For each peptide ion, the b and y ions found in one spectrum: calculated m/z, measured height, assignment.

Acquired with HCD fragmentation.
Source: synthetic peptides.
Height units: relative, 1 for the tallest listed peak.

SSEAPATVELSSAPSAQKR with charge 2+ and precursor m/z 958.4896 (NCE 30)
mz:175.071 int:0.08 b(2)+
mz:175.119 int:0.09 y(1)+
mz:303.214 int:0.04 y(2)+
mz:304.114 int:0.21 b(3)+
mz:375.151 int:0.21 b(4)+
mz:431.272 int:0.03 y(3)+
mz:472.204 int:0.05 b(5)+
mz:502.310 int:0.02 y(4)+
mz:543.241 int:0.06 b(6)+
mz:589.342 int:0.01 y(5)+
mz:644.289 int:0.08 b(7)+
mz:686.394 int:0.51 y(6)+
mz:743.357 int:0.09 b(8)+
mz:757.432 int:0.18 y(7)+
mz:771.418 int:1.00 y(15)++
mz:806.936 int:0.26 y(16)++
mz:844.464 int:0.28 y(8)+
mz:871.458 int:0.06 y(17)++
mz:872.400 int:0.08 b(9)+
mz:931.496 int:0.54 y(9)+
mz:985.484 int:0.05 b(10)+
mz:1044.580 int:0.34 y(10)+
mz:1072.516 int:0.02 b(11)+
mz:1173.622 int:0.61 y(11)+
mz:1230.585 int:0.01 b(13)+
mz:1272.691 int:0.22 y(12)+
mz:1373.738 int:0.16 y(13)+
mz:1444.775 int:0.06 y(14)+
mz:1541.828 int:0.31 y(15)+

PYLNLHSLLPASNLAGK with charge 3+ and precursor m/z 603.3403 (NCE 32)
mz:147.113 int:0.08 y(1)+
mz:204.134 int:0.11 y(2)+
mz:261.123 int:0.12 b(2)+
mz:275.171 int:0.09 y(3)+
mz:369.700 int:0.22 b(6)++
mz:374.207 int:0.03 b(3)+
mz:379.214 int:0.35 y(8)++
mz:388.255 int:0.04 y(4)+
mz:413.216 int:0.50 b(7)++
mz:469.758 int:0.15 b(8)++
mz:488.250 int:0.05 b(4)+
mz:502.298 int:0.04 y(5)+
mz:526.300 int:0.06 b(9)++
mz:589.330 int:0.11 y(6)+
mz:601.334 int:0.09 b(5)+
mz:604.343 int:0.47 y(12)++
mz:660.367 int:0.16 y(7)+
mz:717.907 int:0.03 y(14)++
mz:738.393 int:0.04 b(6)+
mz:757.420 int:1.00 y(8)+
mz:774.449 int:0.07 y(15)++
mz:825.425 int:0.05 b(7)+
mz:855.981 int:0.10 y(16)++
mz:870.504 int:0.09 y(9)+
mz:938.509 int:0.11 b(8)+
mz:983.588 int:0.04 y(10)+
mz:1051.594 int:0.07 b(9)+
mz:1070.620 int:0.06 y(11)+

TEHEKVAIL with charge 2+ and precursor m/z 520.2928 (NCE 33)
mz:132.102 int:0.35 y(1)+
mz:231.098 int:0.25 b(2)+
mz:245.186 int:0.33 y(2)+
mz:249.103 int:0.04 b(4)++
mz:313.151 int:0.01 b(5)++
mz:316.223 int:0.01 y(3)+
mz:362.685 int:0.07 b(6)++
mz:368.156 int:0.31 b(3)+
mz:398.203 int:0.40 b(7)++
mz:405.248 int:0.87 y(7)++
mz:454.745 int:0.30 b(8)++
mz:469.769 int:0.04 y(8)++
mz:497.199 int:0.29 b(4)+
mz:543.386 int:0.09 y(5)+
mz:625.294 int:0.26 b(5)+
mz:672.429 int:0.13 y(6)+
mz:724.362 int:0.34 b(6)+
mz:795.400 int:1.00 b(7)+
mz:809.488 int:0.21 y(7)+
mz:908.484 int:0.19 b(8)+

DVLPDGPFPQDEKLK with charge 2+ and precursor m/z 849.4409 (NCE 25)
mz:147.113 int:0.02 y(1)+
mz:215.103 int:0.16 b(2)+
mz:260.197 int:0.02 y(2)+
mz:328.187 int:0.10 b(3)+
mz:388.292 int:0.01 y(3)+
mz:425.239 int:0.01 b(4)+
mz:517.334 int:0.04 y(4)+
mz:540.266 int:0.01 b(5)+
mz:551.301 int:0.01 y(9)++
mz:579.811 int:0.12 y(10)++
mz:597.288 int:0.01 b(6)+
mz:632.361 int:0.01 y(5)+
mz:637.325 int:0.01 y(11)++
mz:685.851 int:1.00 y(12)++
mz:742.393 int:0.21 y(13)++
mz:760.420 int:0.01 y(6)+
mz:776.388 int:0.01 b(14)++
mz:791.927 int:0.02 y(14)++
mz:841.409 int:0.03 b(8)+
mz:857.473 int:0.08 y(7)+
mz:1004.541 int:0.01 y(8)+
mz:1066.520 int:0.01 b(10)+
mz:1101.594 int:0.03 y(9)+
mz:1158.615 int:0.07 y(10)+
mz:1181.547 int:0.01 b(11)+
mz:1273.642 int:0.01 y(11)+
mz:1370.695 int:0.10 y(12)+

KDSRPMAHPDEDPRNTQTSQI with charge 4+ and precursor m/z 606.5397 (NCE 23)
mz:132.102 int:0.29 y(1)+
mz:244.129 int:0.03 b(2)+
mz:244.135 int:0.03 b(4)++
mz:260.160 int:0.11 y(2)+
mz:347.193 int:0.03 y(3)+
mz:460.538 int:0.03 b(12)+++
mz:462.229 int:0.05 b(8)++
mz:522.775 int:0.15 y(9)++
mz:568.269 int:0.03 b(10)++
mz:582.937 int:0.01 b(15)+++
mz:616.620 int:0.02 b(16)+++
mz:632.791 int:0.01 b(11)++
mz:659.306 int:0.34 b(17)+++
mz:690.304 int:0.90 b(12)++
mz:692.989 int:0.59 b(18)+++
mz:702.323 int:0.01 y(12)++
mz:721.999 int:0.76 b(19)+++
mz:764.686 int:1.00 b(20)+++
mz:765.685 int:0.12 y(20)+++
mz:923.452 int:0.02 b(8)+